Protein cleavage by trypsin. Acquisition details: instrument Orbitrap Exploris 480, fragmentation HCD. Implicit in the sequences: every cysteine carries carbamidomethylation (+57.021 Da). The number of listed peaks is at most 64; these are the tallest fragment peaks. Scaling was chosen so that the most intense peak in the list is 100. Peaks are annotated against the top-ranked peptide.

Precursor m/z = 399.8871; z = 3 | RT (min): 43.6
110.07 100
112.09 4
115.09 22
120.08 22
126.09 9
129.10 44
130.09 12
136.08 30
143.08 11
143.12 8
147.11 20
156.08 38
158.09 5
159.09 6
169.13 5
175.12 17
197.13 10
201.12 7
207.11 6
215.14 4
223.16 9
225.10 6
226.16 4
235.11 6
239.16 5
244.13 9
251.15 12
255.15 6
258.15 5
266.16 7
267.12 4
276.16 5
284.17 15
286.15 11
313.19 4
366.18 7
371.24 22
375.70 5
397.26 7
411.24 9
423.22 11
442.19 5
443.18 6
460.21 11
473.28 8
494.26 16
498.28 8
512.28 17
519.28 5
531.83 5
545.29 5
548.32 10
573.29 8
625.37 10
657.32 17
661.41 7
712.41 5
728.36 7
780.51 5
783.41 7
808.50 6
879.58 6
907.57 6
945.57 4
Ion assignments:
H immonium 110.07
y(1)-H2O+ 129.10
y(1)-NH3+ 130.09
y(1)+ 147.11
b(2)+ 244.13
y(2)-H2O+ 266.16
y(2)+ 284.17
y(5)++ 313.19
int DIH 366.18
y(3)+ 397.26
b(4)-H2O+ 442.19
b(4)-NH3+ 443.18
b(4)+ 460.21
y(4)+ 512.28
a(5)+ 545.29
b(5)+ 573.29
y(5)+ 625.37
Assignment: KDSEILDIHK [99%]
Mods: none
Molecular formula: C52H88N14O18
Calculated monoisotopic mass: 1196.6401 Da
Share of listed intensity explained: 39%
Order not fixed by the main ion series: K1-D2, S3-E4